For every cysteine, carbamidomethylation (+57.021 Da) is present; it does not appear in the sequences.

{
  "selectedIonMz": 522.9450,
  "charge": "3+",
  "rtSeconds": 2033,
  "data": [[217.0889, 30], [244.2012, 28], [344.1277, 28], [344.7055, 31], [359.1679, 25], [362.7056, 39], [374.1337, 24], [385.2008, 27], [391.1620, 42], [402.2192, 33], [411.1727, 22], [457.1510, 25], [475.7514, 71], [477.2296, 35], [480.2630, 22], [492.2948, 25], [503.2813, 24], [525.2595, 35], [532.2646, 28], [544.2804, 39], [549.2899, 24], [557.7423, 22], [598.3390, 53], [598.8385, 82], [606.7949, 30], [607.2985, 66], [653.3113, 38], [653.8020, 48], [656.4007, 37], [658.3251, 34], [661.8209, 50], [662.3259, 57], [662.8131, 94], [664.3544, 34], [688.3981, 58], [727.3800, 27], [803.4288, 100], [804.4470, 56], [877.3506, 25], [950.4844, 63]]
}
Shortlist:
#1 LLQDFFSGKELNR [strong]
Chemical formula: C71H111N19O21
Calculated mass: 1565.8202 Da
Precursor mass error: -4.5 ppm
Matched intensity: 28%
Cleavages seen: 5 of 12
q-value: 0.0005
Order taken from the database: L2-Q3, S7-R13
Assignments: 803.4288 y7 | 402.2192 y7 2+ | 950.4844 y8 | 475.7514 y8 2+ | 549.2899 y9 2+ | 606.7949 y10 2+ | 727.3800 y12 2+ | 661.8209 y11-H2O 2+ | 662.3259 y11-NH3 2+

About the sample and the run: Material from Ovis aries was analysed. Protease for the digest: trypsin. Note that the instrument was timsTOF Pro.